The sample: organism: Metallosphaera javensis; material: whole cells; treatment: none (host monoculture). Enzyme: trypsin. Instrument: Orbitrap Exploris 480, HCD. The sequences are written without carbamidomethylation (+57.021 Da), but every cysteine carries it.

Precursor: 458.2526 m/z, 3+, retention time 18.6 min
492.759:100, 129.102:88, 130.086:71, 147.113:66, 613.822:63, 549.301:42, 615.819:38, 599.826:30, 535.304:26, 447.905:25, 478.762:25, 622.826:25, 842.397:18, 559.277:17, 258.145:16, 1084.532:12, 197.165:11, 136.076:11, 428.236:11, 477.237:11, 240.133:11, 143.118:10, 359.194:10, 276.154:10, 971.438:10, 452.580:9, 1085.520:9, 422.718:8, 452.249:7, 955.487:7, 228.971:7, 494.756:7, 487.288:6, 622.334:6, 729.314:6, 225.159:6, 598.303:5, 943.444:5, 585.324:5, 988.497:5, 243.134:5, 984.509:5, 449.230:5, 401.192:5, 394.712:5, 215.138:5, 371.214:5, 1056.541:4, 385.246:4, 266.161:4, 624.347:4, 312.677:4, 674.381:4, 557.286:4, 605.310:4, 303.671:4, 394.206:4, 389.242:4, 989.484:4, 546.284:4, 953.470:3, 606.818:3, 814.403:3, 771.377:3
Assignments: y1 +K 147.113 | y2 +E 276.154 | y3 +L 389.242 | y9^2 559.277 | y10^2 +L 615.819 | b7^2 428.236 | b8 +E 984.509 | b8^2 492.759 | b9^2 +L 549.301 | b10^2 +E 613.822 | y1-18 129.102 | y1-17 130.086 | y2-18 258.145 | y10-18^2 606.818 | b10-17^2 605.310 | precursor-18^3 452.249 | precursor-17^3 452.580 | int EL-28 215.138 | int EL 243.134
Hits:
  K(+14.02)LARNEEELEK: 80%
  other: 20%